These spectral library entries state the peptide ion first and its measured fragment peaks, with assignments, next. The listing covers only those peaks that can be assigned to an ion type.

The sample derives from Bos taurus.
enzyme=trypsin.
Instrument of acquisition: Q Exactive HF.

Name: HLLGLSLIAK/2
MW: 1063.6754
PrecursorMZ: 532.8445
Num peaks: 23
84.081 12 immonium K-NH3
86.097 100 immonium L/I
110.071 59 immonium H
129.102 21 y1-H2O
130.087 9 y1-NH3
147.113 21 y1
171.112 3 int LG
200.139 6 y2-H2O
201.123 5 y2-NH3
218.150 20 y2
223.155 45 a2
251.150 58 b2
331.233 8 y3
346.224 14 b3-H2O
364.232 6 b3
371.229 3 int LGLS
621.370 7 b6
701.457 12 y7
716.442 5 b7-H2O
734.453 13 b7
814.538 35 y8
847.539 4 b8
927.622 11 y9
Match confidence: secure

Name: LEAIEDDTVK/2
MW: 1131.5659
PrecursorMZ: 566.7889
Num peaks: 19
84.045 10 immonium E-H2O
84.081 21 immonium K-NH3
86.097 91 immonium L/I
102.055 9 immonium E
129.102 100 y1-H2O
130.086 8 y1-NH3
147.113 22 y1
173.128 4 int TV-CO
201.124 4 int TV
215.139 41 a2
243.133 40 b2
246.181 5 y2
314.171 14 b3
347.228 4 y3
577.281 7 y5
706.322 18 y6
819.407 9 y7
890.443 33 y8
1019.483 3 y9
Match confidence: secure

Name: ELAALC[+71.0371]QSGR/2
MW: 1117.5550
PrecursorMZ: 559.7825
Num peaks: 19
84.045 14 immonium E-H2O
86.097 100 immonium L/I
102.055 10 a1
175.118 14 y1
185.128 12 int LA
215.139 62 a2
225.123 14 b2-H2O
243.134 30 b2
296.161 35 b3-H2O
314.171 14 b3
319.173 14 y3
367.198 24 b4-H2O
367.684 12 y6^2
385.208 8 b4
447.230 17 y4
621.276 81 y5
734.359 46 y6
805.393 33 y7
876.435 34 y8
Match confidence: secure

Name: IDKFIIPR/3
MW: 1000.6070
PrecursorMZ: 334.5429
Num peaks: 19
70.066 16 immonium P
84.081 7 immonium K-NH3
86.097 100 immonium L/I
88.040 4 immonium D
120.081 6 immonium F
175.119 15 y1
201.123 2 a2
244.129 6 b4-NH3^2
255.145 5 y2-NH3
272.172 32 y2
329.219 4 a3
385.257 7 y3
391.196 4 int DKF
444.768 2 y7^2
476.283 4 a4
498.339 7 y4
504.279 6 b4
617.361 4 b5
645.408 14 y5
Match confidence: secure